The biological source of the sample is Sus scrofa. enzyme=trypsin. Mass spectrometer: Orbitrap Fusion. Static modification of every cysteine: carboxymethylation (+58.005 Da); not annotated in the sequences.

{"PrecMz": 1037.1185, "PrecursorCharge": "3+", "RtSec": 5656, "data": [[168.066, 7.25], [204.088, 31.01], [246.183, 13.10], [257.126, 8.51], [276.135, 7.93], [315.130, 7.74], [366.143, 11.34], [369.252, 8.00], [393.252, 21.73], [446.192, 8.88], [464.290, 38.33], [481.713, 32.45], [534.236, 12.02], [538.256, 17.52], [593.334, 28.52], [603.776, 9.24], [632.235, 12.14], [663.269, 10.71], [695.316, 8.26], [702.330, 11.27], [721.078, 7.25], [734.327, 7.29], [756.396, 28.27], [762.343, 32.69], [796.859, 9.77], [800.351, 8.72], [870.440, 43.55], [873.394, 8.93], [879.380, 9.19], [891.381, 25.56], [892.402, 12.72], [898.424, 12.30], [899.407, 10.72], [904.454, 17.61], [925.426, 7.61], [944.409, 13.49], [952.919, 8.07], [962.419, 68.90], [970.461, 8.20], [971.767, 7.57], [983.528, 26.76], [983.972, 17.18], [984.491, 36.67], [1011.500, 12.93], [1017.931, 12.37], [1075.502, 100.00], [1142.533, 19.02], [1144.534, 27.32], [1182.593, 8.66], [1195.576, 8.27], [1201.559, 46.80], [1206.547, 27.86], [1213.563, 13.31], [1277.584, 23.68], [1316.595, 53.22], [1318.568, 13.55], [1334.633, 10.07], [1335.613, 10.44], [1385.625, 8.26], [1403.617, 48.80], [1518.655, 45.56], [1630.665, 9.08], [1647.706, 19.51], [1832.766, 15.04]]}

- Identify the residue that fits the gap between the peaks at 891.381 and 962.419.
  The gap is 71.038, which matches alanine (A), residue mass 71.037.

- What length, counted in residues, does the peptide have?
  27 amino acid residues.

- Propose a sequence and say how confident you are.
  M[+15.9949]KEEEVEALMAGQEDSN[+0.9840]GCINYEAFVK (99%)

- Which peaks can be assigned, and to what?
  y2	246.183
int(AGQ)	257.126
b2	276.135
int(GQE)	315.130
y3	393.252
b7²⁺	446.192
y4	464.290
b8²⁺	481.713
b9²⁺	538.256
y5	593.334
b10²⁺	603.776
b5	663.269
y6	756.396
b6	762.343
y7	870.440
y15-H2O²⁺	879.380
b7	891.381
b8-CH4SO	898.424
b8-H2O	944.409
b8	962.419
y8	983.528
b9-CH4SO	1011.500
y18²⁺	1017.931
b9	1075.502
y9	1144.534
y10	1201.559
b10	1206.547
b11	1277.584
y11	1316.595
y12-H2O	1385.625
y12	1403.617
y13	1518.655
y14-NH3	1630.665
y14	1647.706
y16	1832.766

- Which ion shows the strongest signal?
  The signal at m/z 1075.502 is annotated b9: the first 9 residues (MKEEEVEAL), charge 1+.

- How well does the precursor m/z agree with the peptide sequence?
  Theoretical m/z = 1037.1156, thus error = +2.8 ppm.

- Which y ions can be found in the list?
  y2, y3, y4, y5, y6, y7, y8, y9, y10, y11, y12, y13, y14, y16 and y18.

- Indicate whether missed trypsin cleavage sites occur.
  No cut occurred after K2, so the count is 1.